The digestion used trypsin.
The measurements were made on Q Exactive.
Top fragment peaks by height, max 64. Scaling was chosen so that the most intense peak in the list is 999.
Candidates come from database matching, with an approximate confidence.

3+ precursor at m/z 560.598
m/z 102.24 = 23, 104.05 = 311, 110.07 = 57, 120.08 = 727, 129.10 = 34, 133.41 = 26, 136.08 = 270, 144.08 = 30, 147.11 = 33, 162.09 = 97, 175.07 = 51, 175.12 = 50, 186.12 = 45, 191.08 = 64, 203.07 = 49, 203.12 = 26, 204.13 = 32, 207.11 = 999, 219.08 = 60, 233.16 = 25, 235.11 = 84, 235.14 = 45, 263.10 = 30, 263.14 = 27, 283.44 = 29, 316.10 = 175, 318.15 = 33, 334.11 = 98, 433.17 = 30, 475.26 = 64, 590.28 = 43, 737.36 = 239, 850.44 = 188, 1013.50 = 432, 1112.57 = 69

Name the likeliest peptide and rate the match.
1. SFDSMVYLFDRDGK - almost certain, 99%

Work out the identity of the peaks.
147.11: y1, 204.13: y2, 475.26: y4, 590.28: y5, 737.36: y6, 850.44: y7, 1013.50: y8, 1112.57: y9, 235.11: b2, 129.10: y1-H2O, 186.12: y2-H2O, 207.11: a2, 175.07: internal DS-CO, 191.08: internal SM-CO, 203.07: internal DS, 219.08: internal SM, 235.14: internal VY-CO, 263.10: internal FD, 263.14: internal VY, 316.10: internal DSM-H2O, 334.11: internal DSM, 433.17: internal DSMV, 104.05: imm. M, 120.08: imm. F, 136.08: imm. Y

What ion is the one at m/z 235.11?
The signal at m/z 235.11 is annotated b2: the first 2 residues (SF), charge 1+.

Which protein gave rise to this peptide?
Uncharacterized protein (TPE_2547, S6A962, Treponema pedis), residues 768 to 781.

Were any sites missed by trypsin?
1 found, after R11.